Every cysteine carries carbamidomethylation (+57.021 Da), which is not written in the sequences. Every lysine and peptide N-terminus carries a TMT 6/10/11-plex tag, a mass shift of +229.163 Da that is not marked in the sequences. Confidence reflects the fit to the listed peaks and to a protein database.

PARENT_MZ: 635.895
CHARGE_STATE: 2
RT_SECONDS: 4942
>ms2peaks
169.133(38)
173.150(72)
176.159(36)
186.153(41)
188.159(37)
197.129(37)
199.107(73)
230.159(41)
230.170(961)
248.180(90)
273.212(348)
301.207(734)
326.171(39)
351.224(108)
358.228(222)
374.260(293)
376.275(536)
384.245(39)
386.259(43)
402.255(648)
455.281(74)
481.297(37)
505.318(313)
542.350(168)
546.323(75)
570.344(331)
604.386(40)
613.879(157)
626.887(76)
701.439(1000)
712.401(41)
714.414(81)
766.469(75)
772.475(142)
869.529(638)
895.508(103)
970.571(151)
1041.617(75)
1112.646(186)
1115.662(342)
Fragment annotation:
int. PV-CO	169.133
int. PV	197.129
int. TP	199.107
intact tag	230.170
a(1)	273.212
b(1)	301.207
int. PVE	326.171
y(4)^2+	351.224
a(2)	374.260
y(1)	376.275
b(2)-H2O	384.245
b(2)	402.255
b(3)-H2O	481.297
y(2)	505.318
a(4)	542.350
b(4)	570.344
y(3)	604.386
p-H2O^2+	626.887
y(4)	701.439
b(6)	766.469
y(5)	772.475
y(6)	869.529
b(7)	895.508
y(7)	970.571
Ranked matches:
- ATPAPVEK - 0.90
Modifications: only the fixed ones; Formula: C52[13C]8H101N11[15N]2O16; Matched intensity: 81%; Cleavages seen: 7 of 7; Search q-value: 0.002; Protein match: Histone H1.5 (H1-5, P16401); Protein positions: 10-17; Neutral mass: 1269.775 Da; Termini: one end was not made by the enzyme

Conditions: The analysed material came from Homo sapiens. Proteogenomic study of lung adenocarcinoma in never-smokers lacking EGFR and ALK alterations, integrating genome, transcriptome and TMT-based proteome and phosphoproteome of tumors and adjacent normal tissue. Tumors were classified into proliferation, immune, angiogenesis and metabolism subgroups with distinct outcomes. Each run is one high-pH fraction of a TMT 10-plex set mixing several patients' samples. Experimental condition: material: lung tissue; clinical group: never-smoker lung adenocarcinoma without EGFR or ALK alteration; extract: tryptic peptides, high-pH reversed-phase fraction, global proteome; fraction: 12. Proteolytic enzyme: trypsin. The measurements used Q Exactive as the mass spectrometer and HCD for fragmentation.